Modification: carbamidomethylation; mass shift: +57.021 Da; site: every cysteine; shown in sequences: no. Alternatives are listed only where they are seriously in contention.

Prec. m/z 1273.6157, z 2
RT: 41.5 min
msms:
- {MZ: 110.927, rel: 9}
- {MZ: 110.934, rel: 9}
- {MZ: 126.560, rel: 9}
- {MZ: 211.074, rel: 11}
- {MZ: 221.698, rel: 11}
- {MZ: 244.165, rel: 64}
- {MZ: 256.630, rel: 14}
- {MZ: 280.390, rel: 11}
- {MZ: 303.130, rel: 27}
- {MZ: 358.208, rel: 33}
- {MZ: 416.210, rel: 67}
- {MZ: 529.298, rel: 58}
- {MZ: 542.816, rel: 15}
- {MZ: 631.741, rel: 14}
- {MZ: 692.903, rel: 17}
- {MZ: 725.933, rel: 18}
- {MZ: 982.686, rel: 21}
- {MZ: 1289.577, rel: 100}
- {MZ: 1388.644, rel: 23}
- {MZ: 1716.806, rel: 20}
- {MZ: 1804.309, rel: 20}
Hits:
#1 SSQLLQGDSIQVSENENNIMNPK at M+1, 90%
Molecular formula: C104H173N31O41S; Intensity explained: 69%; From protein: Zinc finger protein 227 (ZNF227, Q86WZ6); Position in protein: 135-157; Neutral mass: 2545.217 Da (M+1 peak); Residues whose order the peaks leave open: S1-Q3, Q6-D8, S9-Q11, S13-M20, P22-K23
Peak labels:
y2: 244.17
y3: 358.21
y11: 1289.58
y12: 1388.64
y15: 1716.81
b3: 303.13
b4: 416.21
b5: 529.30

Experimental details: The sample is from Homo sapiens. Proteins were subjected to digestion with trypsin. Fragmentation by HCD.